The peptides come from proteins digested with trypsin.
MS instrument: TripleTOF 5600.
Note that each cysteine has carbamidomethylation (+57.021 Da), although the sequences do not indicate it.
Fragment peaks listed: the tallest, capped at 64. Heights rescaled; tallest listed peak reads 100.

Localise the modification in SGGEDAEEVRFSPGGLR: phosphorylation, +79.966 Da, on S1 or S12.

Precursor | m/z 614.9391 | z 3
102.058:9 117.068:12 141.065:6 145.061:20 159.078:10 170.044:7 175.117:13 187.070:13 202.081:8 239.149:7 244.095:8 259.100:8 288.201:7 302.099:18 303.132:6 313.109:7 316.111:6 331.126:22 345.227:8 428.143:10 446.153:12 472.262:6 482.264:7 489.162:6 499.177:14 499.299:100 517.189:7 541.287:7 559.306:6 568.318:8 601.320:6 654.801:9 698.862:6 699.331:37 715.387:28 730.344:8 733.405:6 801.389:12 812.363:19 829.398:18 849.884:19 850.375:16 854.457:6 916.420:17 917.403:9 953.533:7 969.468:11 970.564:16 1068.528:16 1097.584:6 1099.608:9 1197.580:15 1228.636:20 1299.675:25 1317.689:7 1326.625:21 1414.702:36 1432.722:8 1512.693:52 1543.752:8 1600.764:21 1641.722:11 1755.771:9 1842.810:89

The site of modification is S12; the peptide is SGGEDAEEVRFS[Phospho]PGGLR. Ion(s) b4 at 331.126, y12++ at 699.331 and y13 at 1512.693: match for S12, no match for S1.

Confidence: 0.99
Fragment assignments: 499.299 is y5, 1842.810 is p, 1512.693 is y13, 699.331 is y12++, 1414.702 is y13-H3PO4, 715.387 is y7-H3PO4, 1299.675 is y12-H3PO4, 331.126 is b4, 1600.764 is y15-H3PO4, 1326.625 is y11, 145.061 is b2, 1228.636 is y11-H3PO4, 812.363 is y14-H2O++, 849.884 is y15++, 302.099 is internal-GED, 829.398 is y16-H3PO4++, 1068.528 is y9, 970.564 is y9-H3PO4, 1197.580 is y10, 499.177 is b6-H2O, 175.117 is y1, 187.070 is internal-GE, 446.153 is b5, 117.068 is a2, 969.468 is y8, 1641.722 is y14, 159.078 is internal-GE-CO, 428.143 is b5-H2O, 1099.608 is y10-H3PO4, 1755.771 is y16, 654.801 is y11-H2O++, 202.081 is b3, 244.095 is internal-GGE, 1543.752 is y14-H3PO4, 345.227 is y3, 568.318 is y6-H3PO4, 482.264 is y5-NH3, 313.109 is b4-H2O, 288.201 is y2, 517.189 is b6, 303.132 is a4